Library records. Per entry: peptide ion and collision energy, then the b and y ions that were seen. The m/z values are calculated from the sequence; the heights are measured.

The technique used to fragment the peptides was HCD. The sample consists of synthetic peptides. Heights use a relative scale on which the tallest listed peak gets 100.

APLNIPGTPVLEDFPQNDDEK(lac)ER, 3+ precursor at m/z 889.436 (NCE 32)
<peaks>
[169.10:1] [b2]
[175.12:14] [y1]
[304.16:15] [y2]
[396.22:13] [b4]
[504.28:25] [y3]
[509.31:31] [b5]
[601.77:100] [y9^2]
[606.36:2] [b6]
[633.32:18] [y4]
[748.35:21] [y5]
[764.43:32] [b8]
[853.88:3] [y13^2]
[861.48:4] [b9]
[863.37:7] [y6]
[903.41:1] [y14^2]
[960.55:20] [b10]
[977.42:20] [y7]
[1073.64:10] [b11]
[1079.50:7] [y18^2]
[1105.48:9] [y8]
[1202.53:66] [y9]
[1202.68:7] [b12]
[1246.59:1] [b22^2]
[1317.70:11] [b13]
[1349.60:3] [y10]
[1464.62:5] [y11]
</peaks>

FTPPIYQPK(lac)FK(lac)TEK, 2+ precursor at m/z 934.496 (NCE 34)
<peaks>
[147.11:11] [y1]
[249.12:3] [b2]
[276.16:7] [y2]
[377.20:14] [y3]
[511.28:4] [y7^2]
[577.32:13] [y4]
[713.38:4] [y10^2]
[724.39:11] [y5]
[746.40:3] [b11^2]
[761.91:12] [y11^2]
[810.44:100] [y12^2]
[924.50:3] [y6]
[1021.56:74] [y7]
[1149.61:9] [y8]
[1312.68:28] [y9]
[1425.76:7] [y10]
[1522.82:17] [y11]
[1619.87:7] [y12]
</peaks>

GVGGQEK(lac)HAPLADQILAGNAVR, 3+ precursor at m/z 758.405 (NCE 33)
<peaks>
[157.10:8] [b2]
[175.12:17] [y1]
[214.12:3] [b3]
[271.14:1] [b4]
[274.19:2] [y2]
[345.22:2] [y3]
[350.71:1] [y7^2]
[399.20:1] [b5]
[459.27:11] [y4]
[468.73:2] [b9^2]
[516.29:39] [y5]
[517.26:2] [b10^2]
[528.24:1] [b6]
[573.80:4] [b11^2]
[587.33:62] [y6]
[609.32:4] [b12^2]
[666.83:7] [b13^2]
[669.38:1] [y13^2]
[700.41:100] [y7]
[730.86:8] [b14^2]
[773.43:1] [y15^2]
[787.40:2] [b15^2]
[813.49:28] [y8]
[865.42:5] [b8]
[873.49:1] [y16^2]
[936.45:20] [b9]
[941.55:10] [y9]
[1033.51:2] [b10]
[1056.58:12] [y10]
[1059.06:5] [y20^2]
[1127.62:11] [y11]
[1146.59:8] [b11]
[1217.63:5] [b12]
[1240.70:2] [y12]
[1332.65:9] [b13]
[1337.75:11] [y13]
[1408.79:4] [y14]
[1460.71:6] [b14]
[1545.85:1] [y15]
[1573.80:1] [b15]
</peaks>

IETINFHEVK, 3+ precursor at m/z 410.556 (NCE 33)
<peaks>
[147.11:68] [y1]
[243.13:31] [b2]
[246.18:25] [y2]
[330.18:5] [y5^2]
[375.22:25] [y3]
[387.20:7] [y6^2]
[443.74:7] [y7^2]
[494.27:9] [y8^2]
[512.28:48] [y4]
[659.35:26] [y5]
[773.39:100] [y6]
[886.48:14] [y7]
</peaks>

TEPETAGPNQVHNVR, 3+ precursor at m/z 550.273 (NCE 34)
<peaks>
[175.12:21] [y1]
[231.10:48] [b2]
[263.15:12] [y4^2]
[274.19:11] [y2]
[312.68:4] [y5^2]
[328.15:33] [b3]
[376.71:2] [y6^2]
[388.23:37] [y3]
[433.73:5] [y7^2]
[482.26:44] [y8^2]
[510.77:90] [y9^2]
[525.29:100] [y4]
[546.29:39] [y10^2]
[596.81:64] [y11^2]
[624.36:44] [y5]
[629.28:1] [b6]
[661.33:22] [y12^2]
[709.86:33] [y13^2]
[752.42:22] [y6]
[866.46:16] [y7]
[963.51:38] [y8]
[1020.53:61] [y9]
[1091.57:24] [y10]
[1192.62:22] [y11]
[1321.66:5] [y12]
</peaks>

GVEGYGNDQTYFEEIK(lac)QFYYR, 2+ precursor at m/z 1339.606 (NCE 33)
<peaks>
[157.10:27] [b2]
[175.12:93] [y1]
[286.14:25] [b3]
[338.18:34] [y2]
[501.25:45] [y3]
[648.31:62] [y4]
[776.37:59] [y5]
[976.49:100] [y6]
[1089.57:75] [y7]
[1218.62:64] [y8]
[1347.66:87] [y9]
[1494.73:94] [y10]
[1657.79:78] [y11]
[1758.84:43] [y12]
[1886.90:20] [y13]
</peaks>

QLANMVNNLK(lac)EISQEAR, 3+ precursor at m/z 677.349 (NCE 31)
<peaks>
[175.12:31] [y1]
[188.10:1] [y3^2]
[242.15:15] [b2]
[246.16:33] [y2]
[252.13:3] [y4^2]
[295.65:4] [y5^2]
[313.19:14] [b3]
[375.20:13] [y3]
[427.23:14] [b4]
[503.26:26] [y4]
[516.77:12] [y8^2]
[558.27:18] [b5]
[590.29:77] [y5]
[599.82:1] [b10^2]
[630.33:15] [y10^2]
[657.34:14] [b6]
[703.37:65] [y6]
[720.88:1] [b12^2]
[764.40:1] [b13^2]
[771.38:15] [b7]
[832.42:100] [y7]
[859.43:3] [y14^2]
[885.42:14] [b8]
[951.49:1] [y16^2]
[998.51:21] [b9]
[1032.53:74] [y8]
[1145.62:7] [y9]
[1327.67:1] [b11]
[1373.70:1] [y11]
</peaks>

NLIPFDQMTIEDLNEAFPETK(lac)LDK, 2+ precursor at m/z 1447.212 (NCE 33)
<peaks>
[147.11:19] [y1]
[228.13:60] [b2]
[341.22:54] [b3]
[575.34:34] [y4]
[676.39:19] [y5]
[902.48:100] [y7]
[1049.55:36] [y8]
</peaks>

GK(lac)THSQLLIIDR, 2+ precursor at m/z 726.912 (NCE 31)
<peaks>
[175.12:100] [y1]
[258.14:51] [b2]
[290.15:23] [y2]
[359.19:12] [b3]
[403.23:31] [y3]
[469.26:3] [b8^2]
[479.29:1] [y8^2]
[496.25:15] [b4]
[516.31:19] [y4]
[547.82:50] [y9^2]
[598.34:41] [y10^2]
[629.40:15] [y5]
[698.40:6] [y11^2]
[742.48:10] [y6]
[824.43:26] [b7]
[870.54:15] [y7]
[937.51:12] [b8]
[957.57:61] [y8]
[1050.59:4] [b9]
[1094.63:26] [y9]
[1163.68:2] [b10]
[1195.68:21] [y10]
[1278.71:2] [b11]
</peaks>

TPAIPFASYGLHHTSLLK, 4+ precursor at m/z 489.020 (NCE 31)
<peaks>
[147.11:90] [y1]
[187.14:7] [y3^2]
[199.11:21] [b2]
[260.20:39] [y2]
[270.14:64] [b3]
[279.16:7] [y7^3]
[335.87:1] [y9^3]
[349.71:2] [y6^2]
[373.28:4] [y3]
[383.23:67] [b4]
[418.24:40] [y7^2]
[442.91:1] [y12^3]
[460.31:12] [y4]
[474.78:14] [y8^2]
[480.28:73] [b5]
[503.30:85] [y9^2]
[524.28:15] [y14^3]
[561.36:13] [y5]
[584.83:49] [y10^2]
[627.35:50] [b6]
[628.34:100] [y11^2]
[663.86:56] [y12^2]
[698.42:44] [y6]
[737.40:7] [y13^2]
[747.38:1] [b14^2]
[785.92:7] [y14^2]
[835.48:13] [y7]
[842.46:2] [y15^2]
[847.44:2] [b16^2]
[948.56:1] [y8]
[1005.58:7] [y9]
[1168.65:1] [y10]
</peaks>

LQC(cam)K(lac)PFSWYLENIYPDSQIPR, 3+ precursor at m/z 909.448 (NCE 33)
<peaks>
[175.12:86] [y1]
[242.15:26] [b2]
[272.17:25] [y2]
[406.72:10] [y7^2]
[423.71:6] [b6^2]
[600.35:45] [y5]
[715.37:11] [y6]
[812.43:100] [y7]
[975.49:73] [y8]
[1088.57:17] [y9]
[1444.74:11] [y12]
</peaks>

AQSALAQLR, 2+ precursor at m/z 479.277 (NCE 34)
<peaks>
[175.12:80] [y1]
[288.20:27] [y2]
[416.26:17] [y3]
[487.30:89] [y4]
[600.38:72] [y5]
[671.42:44] [y6]
[758.45:100] [y7]
</peaks>

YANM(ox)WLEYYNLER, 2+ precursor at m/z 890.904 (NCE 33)
<peaks>
[175.12:29] [y1]
[235.11:19] [b2]
[304.16:8] [y2]
[349.15:33] [b3]
[417.25:10] [y3]
[429.21:3] [y6^2]
[496.19:14] [b4]
[531.29:14] [y4]
[694.35:30] [y5]
[857.42:59] [y6]
[986.46:100] [y7]
[1099.54:87] [y8]
[1285.62:66] [y9]
[1432.66:4] [y10]
</peaks>